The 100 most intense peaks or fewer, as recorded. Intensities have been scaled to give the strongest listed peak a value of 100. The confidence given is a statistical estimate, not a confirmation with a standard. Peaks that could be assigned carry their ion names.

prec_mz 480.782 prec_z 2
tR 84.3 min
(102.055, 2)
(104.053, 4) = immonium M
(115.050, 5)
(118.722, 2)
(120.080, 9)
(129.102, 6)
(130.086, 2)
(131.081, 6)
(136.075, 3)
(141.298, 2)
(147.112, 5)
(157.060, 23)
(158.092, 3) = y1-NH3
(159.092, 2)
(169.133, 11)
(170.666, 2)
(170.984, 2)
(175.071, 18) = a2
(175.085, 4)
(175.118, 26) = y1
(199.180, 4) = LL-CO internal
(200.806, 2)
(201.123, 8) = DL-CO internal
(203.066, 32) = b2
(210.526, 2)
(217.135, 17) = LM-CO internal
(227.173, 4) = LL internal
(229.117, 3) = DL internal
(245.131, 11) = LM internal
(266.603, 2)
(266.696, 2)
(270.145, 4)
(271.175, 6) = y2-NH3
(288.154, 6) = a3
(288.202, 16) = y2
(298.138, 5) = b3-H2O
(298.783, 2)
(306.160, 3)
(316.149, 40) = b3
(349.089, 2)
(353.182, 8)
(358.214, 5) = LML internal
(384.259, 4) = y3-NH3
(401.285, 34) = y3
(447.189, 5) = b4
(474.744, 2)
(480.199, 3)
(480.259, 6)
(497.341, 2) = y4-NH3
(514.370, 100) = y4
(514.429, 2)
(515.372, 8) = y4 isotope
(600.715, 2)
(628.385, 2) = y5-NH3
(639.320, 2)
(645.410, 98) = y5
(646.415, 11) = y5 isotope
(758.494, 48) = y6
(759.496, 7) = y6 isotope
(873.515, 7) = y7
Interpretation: SDLMLLLR (confidence 99%)
PTMs: none
Elemental formula: C42H77N11O12S
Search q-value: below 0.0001
Protein: AAA+ ATPase domain-containing protein (AXG93_146s1020, A0A176W7G6)
Protein positions: 44-51
Organism: Marchantia polymorpha
Residues whose order the peaks leave open: none

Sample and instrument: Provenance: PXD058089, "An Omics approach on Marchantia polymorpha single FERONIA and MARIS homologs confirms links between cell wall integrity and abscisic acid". The analysed material came from Marchantia polymorpha. Experimental condition: run type: fraction series; material: thallus with rhizoids; pooled conditions: Tak-1, Tak-2, Mpfer-1, Mpmri-1; extract: strong cation exchange fractionation; fraction: SCX fraction 8. Proteins were cut into peptides with trypsin. Spectra were recorded on Q Exactive Plus using HCD fragmentation.